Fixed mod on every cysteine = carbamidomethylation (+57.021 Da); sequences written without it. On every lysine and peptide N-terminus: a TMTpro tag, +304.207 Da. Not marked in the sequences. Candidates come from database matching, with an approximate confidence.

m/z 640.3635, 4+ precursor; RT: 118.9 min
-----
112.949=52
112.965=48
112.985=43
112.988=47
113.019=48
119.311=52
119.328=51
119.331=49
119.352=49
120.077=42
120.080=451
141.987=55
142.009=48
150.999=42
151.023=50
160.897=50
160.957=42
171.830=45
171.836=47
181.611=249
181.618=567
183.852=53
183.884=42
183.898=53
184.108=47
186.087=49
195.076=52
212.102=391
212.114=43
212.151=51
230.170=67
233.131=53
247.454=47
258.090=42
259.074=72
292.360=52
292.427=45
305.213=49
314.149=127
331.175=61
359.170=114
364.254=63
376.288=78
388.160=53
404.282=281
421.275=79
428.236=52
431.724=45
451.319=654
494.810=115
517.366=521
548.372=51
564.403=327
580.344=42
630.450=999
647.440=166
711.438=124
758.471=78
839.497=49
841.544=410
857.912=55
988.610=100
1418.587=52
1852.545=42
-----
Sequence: VILPNFLANGGDGFQM(+15.99)IK, probability 0.99
Modified residues: oxidation on M16
Formula: C105[13C]14H190N24[15N]4O31S
Monoisotopic mass: 2557.4224 Da
Matched intensity: 60%
Cleavages seen: 9 of 17
From protein: 5'-nucleotidase (NT5E, P21589)
Location: 495-512
Protein's organism: Homo sapiens
Order not fixed by the main ion series: P4-N5, L7-F14
Ions assigned:
-----
112.949=52 <n/a>
112.965=48 <n/a>
112.985=43 <n/a>
112.988=47 <n/a>
113.019=48 <n/a>
119.311=52 <n/a>
119.328=51 <n/a>
119.331=49 <n/a>
119.352=49 <n/a>
120.077=42 <n/a>
120.080=451 <immonium F>
141.987=55 <n/a>
142.009=48 <n/a>
150.999=42 <n/a>
151.023=50 <n/a>
160.897=50 <n/a>
160.957=42 <n/a>
171.830=45 <n/a>
171.836=47 <n/a>
181.611=249 <n/a>
181.618=567 <n/a>
183.852=53 <n/a>
183.884=42 <n/a>
183.898=53 <n/a>
184.108=47 <int(PN-CO)>
186.087=49 <int(AN)>
195.076=52 <n/a>
212.102=391 <int(PN)>
212.114=43 <n/a>
212.151=51 <n/a>
230.170=67 <n/a>
233.131=53 <n/a>
247.454=47 <n/a>
258.090=42 <n/a>
259.074=72 <n/a>
292.360=52 <n/a>
292.427=45 <n/a>
305.213=49 <intact tag>
314.149=127 <n/a>
331.175=61 <n/a>
359.170=114 <int(PNF)>
364.254=63 <n/a>
376.288=78 <a1>
388.160=53 <n/a>
404.282=281 <b1>
421.275=79 <n/a>
428.236=52 <n/a>
431.724=45 <n/a>
451.319=654 <y1>
494.810=115 <n/a>
517.366=521 <b2>
548.372=51 <n/a>
564.403=327 <y2>
580.344=42 <n/a>
630.450=999 <b3>
647.440=166 <y3-CH4SO>
711.438=124 <y3>
758.471=78 <n/a>
839.497=49 <y4>
841.544=410 <b5>
857.912=55 <n/a>
988.610=100 <b6>
1418.587=52 <n/a>
1852.545=42 <n/a>
-----

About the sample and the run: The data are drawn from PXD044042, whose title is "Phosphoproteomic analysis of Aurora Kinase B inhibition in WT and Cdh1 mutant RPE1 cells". The sample derives from Homo sapiens. The sample: strain: RPE1; material: cells; tmt mix: wild type and Cdh1 mutant, barasertib and untreated. Proteolytic enzyme: trypsin. Instrument = Orbitrap Eclipse; fragmentation = HCD.